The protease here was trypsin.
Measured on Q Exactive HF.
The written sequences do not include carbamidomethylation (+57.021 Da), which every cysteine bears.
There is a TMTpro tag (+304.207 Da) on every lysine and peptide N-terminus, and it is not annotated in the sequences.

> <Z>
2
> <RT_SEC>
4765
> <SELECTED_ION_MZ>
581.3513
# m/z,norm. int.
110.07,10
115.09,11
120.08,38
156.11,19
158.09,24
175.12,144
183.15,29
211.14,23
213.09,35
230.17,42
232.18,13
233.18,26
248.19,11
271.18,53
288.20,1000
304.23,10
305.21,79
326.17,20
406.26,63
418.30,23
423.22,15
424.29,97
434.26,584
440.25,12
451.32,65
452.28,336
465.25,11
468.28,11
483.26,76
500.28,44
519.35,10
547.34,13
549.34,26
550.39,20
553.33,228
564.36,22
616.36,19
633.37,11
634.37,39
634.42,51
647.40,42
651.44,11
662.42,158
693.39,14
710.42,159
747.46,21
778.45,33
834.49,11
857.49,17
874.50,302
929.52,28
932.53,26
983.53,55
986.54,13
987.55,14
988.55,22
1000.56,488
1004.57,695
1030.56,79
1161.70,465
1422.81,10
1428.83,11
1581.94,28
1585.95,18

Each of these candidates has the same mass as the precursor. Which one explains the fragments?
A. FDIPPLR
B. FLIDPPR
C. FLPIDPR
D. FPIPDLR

Answer: D (FPIPDLR). Matched b and y ions by option: 5 for A, 3 for B, 5 for C and 8 for D.

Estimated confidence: fairly confident, 85%
Other contenders: FPLPDIR - doubtful, 5%
Ions assigned, taking the likeliest candidate: 120.08: imm. F; 158.09: y1-NH3; 175.12: y1; 183.15: int PI-CO; 211.14: int PI; 213.09: int PD; 271.18: y2-NH3; 288.20: y2; 305.21: whole tag; 326.17: int IPD; 423.22: int PIPD; 424.29: a1; 452.28: b1; 483.26: y4-NH3; 500.28: y4; 549.34: b2; 634.42: a3; 662.42: b3; 693.39: y6-NH3; 710.42: y6; 874.50: b5; 1161.70: precursor